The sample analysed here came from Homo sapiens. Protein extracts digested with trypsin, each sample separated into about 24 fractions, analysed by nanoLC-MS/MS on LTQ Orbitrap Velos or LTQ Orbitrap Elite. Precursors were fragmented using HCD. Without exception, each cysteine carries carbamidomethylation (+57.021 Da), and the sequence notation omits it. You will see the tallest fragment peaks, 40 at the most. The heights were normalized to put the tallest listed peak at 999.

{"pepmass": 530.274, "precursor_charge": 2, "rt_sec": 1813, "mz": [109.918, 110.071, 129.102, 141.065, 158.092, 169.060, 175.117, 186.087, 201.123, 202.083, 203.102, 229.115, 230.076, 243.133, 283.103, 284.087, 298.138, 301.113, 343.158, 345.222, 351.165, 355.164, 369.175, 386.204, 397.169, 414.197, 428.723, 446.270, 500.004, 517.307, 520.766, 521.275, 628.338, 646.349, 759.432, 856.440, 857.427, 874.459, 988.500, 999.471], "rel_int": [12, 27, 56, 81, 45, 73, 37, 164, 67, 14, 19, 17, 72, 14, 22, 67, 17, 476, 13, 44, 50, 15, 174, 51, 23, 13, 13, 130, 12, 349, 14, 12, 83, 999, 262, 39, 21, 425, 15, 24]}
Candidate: ANDIEATAVR - secure
Mods: none; Molecular formula: C43H74N14O17; Calculated monoisotopic mass: 1058.5356 Da; Explained intensity: 86%; From protein: GDH/6PGL endoplasmic bifunctional protein (H6PD, O95479); Protein positions: 568-577; Measured neutral mass: 1058.533 Da
Matched peaks: 158.092 -> a2, 169.060 -> b2-NH3, 175.117 -> y1, 186.087 -> b2, 201.123 -> int DI-CO, 202.083 -> int ND-CO, 229.115 -> int DI, 230.076 -> int ND, 243.133 -> int IE, 283.103 -> b3-H2O, 284.087 -> b3-NH3, 301.113 -> b3, 343.158 -> int NDI, 345.222 -> y3, 386.204 -> a4, 397.169 -> b4-NH3, 414.197 -> b4, 428.723 -> y8-H2O^2+, 446.270 -> y4, 517.307 -> y5, 628.338 -> y6-H2O, 646.349 -> y6, 759.432 -> y7, 857.427 -> y8-NH3, 874.459 -> y8, 988.500 -> y9